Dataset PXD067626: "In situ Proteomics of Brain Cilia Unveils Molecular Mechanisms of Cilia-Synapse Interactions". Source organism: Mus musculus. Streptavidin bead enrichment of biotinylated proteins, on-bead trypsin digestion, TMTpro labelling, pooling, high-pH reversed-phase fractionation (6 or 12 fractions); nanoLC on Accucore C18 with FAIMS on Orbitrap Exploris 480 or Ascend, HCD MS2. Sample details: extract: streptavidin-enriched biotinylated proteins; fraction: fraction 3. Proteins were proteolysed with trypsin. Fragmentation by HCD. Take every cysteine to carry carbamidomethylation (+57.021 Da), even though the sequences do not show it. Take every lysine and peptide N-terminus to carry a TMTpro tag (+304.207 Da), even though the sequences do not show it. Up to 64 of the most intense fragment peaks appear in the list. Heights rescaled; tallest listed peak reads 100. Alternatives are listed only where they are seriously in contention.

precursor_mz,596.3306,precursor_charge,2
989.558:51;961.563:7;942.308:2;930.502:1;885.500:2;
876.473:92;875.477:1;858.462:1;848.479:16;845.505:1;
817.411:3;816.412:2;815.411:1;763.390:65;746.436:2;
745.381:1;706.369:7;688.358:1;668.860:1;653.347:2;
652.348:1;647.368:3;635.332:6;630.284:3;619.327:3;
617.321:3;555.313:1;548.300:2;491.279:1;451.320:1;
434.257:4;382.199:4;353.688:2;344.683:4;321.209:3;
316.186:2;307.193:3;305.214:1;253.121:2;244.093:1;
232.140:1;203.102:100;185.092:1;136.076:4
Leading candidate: EGGSAGLIPS, probability 99%
PTMs: only the fixed ones | Formula: C45[13C]7H87N11[15N]2O18 | Precursor mass error: -0.1 ppm | Bonds covered: 8 of 9 | Specificity: one end was not made by the enzyme
Fragment assignments: y2-H2O (185.092); y2 (203.102); cleaved tag (305.214); y3 (316.186); b1 (434.257); b2 (491.279); b3 (548.300); b4-H2O (617.321); b4 (635.332); b5-H2O (688.358); b5 (706.369); b6-H2O (745.381); b6 (763.390); a7 (848.479); b7-H2O (858.462); b7 (876.473); a8 (961.563); b8 (989.558)